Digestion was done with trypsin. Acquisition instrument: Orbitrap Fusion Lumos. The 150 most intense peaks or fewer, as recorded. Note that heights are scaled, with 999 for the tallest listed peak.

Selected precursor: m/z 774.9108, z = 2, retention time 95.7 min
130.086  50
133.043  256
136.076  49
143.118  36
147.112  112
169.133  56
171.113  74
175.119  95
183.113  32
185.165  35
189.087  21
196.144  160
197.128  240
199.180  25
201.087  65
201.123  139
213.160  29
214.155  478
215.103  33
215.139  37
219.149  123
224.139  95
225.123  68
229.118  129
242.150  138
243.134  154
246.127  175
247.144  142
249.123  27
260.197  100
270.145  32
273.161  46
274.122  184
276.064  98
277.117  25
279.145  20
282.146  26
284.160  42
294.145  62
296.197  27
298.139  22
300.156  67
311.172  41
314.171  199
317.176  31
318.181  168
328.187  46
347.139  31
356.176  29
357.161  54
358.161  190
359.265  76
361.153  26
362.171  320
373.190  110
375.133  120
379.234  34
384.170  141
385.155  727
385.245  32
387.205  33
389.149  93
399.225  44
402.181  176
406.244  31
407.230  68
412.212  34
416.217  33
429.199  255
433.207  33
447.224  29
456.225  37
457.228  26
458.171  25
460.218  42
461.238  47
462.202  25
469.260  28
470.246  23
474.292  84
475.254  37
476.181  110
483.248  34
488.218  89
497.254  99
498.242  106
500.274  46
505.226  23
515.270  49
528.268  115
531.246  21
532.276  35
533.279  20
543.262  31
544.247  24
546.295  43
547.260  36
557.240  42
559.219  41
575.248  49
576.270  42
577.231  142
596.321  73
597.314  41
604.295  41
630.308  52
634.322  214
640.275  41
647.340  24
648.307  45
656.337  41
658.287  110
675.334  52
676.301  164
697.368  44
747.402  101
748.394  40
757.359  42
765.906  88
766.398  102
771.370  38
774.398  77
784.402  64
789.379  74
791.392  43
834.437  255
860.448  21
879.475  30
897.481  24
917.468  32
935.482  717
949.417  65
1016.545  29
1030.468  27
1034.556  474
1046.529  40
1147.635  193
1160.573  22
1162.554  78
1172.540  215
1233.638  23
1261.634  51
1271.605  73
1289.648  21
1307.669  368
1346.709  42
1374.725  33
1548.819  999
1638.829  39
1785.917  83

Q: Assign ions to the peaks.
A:
147.112	y1 +K
260.197	y2 +I
359.265	y3 +V
474.292	y4 +D
634.322	y5 +C[Carbamidomethyl]
747.402	y6 +L
834.437	y7 +S
935.482	y8 +T
1034.556	y9 +V
1147.635	y10 +L
1307.669	y11 +C[Carbamidomethyl]
242.150	b2 +QI
402.181	b3 +C[Carbamidomethyl]
515.270	b4 +L
130.086	y1-NH3
917.468	y8-H2O
1016.545	y9-H2O
1289.648	y11-H2O
224.139	b2-H2O
225.123	b2-NH3
384.170	b3-H2O
385.155	b3-NH3
497.254	b4-H2O
498.242	b4-NH3
596.321	b5-H2O
697.368	b6-H2O
784.402	b7-H2O
897.481	b8-H2O
1172.540	b10-H2O
1271.605	b11-H2O
214.155	a2
765.906	precursor-H2O^2
766.398	precursor-NH3^2
1548.819	precursor
183.113	VT-H2O internal
185.165	LV-CO internal
189.087	TS internal
201.123	VT internal
213.160	LV internal
215.103	DV internal
246.127	IC[Carbamidomethyl]-CO internal
274.122	IC[Carbamidomethyl] internal
276.064	C[Carbamidomethyl]D internal
328.187	DVI internal
361.153	SLC[Carbamidomethyl] internal
373.190	C[Carbamidomethyl]LV internal
375.133	C[Carbamidomethyl]DV internal
387.205	IC[Carbamidomethyl]L internal
389.149	LC[Carbamidomethyl]D internal
462.202	TSLC[Carbamidomethyl] internal
476.181	SLC[Carbamidomethyl]D internal
488.218	LC[Carbamidomethyl]DV internal
133.043	imm. C(cam)

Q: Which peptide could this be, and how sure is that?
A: QIC[Carbamidomethyl]LVTSLC[Carbamidomethyl]DVIK (99%)

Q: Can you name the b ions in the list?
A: b2, b3 and b4.